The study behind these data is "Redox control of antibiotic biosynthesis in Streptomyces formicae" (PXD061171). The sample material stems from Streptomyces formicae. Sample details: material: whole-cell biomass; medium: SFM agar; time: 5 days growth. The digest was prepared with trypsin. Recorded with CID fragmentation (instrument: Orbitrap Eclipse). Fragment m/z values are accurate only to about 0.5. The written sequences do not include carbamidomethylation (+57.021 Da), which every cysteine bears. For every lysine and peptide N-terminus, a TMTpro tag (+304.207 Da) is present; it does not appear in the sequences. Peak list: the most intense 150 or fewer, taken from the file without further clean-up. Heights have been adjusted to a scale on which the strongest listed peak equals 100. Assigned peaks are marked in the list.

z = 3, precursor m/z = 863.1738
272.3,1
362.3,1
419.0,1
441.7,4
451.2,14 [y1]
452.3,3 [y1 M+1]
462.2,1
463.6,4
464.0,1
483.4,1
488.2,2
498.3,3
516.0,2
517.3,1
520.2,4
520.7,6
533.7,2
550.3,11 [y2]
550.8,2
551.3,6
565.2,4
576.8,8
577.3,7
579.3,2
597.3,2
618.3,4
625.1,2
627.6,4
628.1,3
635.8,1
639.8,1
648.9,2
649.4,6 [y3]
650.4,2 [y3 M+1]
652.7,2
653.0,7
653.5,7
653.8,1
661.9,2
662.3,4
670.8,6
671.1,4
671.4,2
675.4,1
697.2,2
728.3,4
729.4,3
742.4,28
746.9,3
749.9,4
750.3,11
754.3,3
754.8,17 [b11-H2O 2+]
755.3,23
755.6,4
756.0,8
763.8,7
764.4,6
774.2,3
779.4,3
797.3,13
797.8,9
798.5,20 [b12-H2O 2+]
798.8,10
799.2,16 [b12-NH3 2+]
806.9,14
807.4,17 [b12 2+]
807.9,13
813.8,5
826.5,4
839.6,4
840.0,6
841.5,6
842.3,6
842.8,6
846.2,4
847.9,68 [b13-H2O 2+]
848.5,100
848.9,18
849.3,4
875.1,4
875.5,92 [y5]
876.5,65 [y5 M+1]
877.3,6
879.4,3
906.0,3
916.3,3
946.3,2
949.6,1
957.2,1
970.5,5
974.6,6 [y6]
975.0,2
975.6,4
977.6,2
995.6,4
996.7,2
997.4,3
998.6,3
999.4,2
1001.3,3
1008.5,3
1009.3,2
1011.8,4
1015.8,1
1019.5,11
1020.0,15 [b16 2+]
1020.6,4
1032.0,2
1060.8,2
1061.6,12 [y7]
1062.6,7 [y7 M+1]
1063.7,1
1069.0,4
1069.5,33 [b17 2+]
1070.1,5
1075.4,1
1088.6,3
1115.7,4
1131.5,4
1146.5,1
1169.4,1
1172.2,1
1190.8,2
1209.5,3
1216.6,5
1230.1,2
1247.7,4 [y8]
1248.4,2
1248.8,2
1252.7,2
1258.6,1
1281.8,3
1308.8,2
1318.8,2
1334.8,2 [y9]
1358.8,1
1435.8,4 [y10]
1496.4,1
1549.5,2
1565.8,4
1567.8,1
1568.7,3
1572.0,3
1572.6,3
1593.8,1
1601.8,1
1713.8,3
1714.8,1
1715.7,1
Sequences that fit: {"GTVIHNLITSWSVPEVVK": "confident"}
Modifications: only the fixed ones | Molecular formula: C107[13C]14H197N25[15N]4O32 | Calculated monoisotopic mass: 2586.5031 Da | Precursor error: -1.3 ppm | Intensity explained: 40% | Bonds covered: 9 of 17 | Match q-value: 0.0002 | Protein: Phosphomannomutase (KY5_3193c, A0A291Q924) | Location: 280-297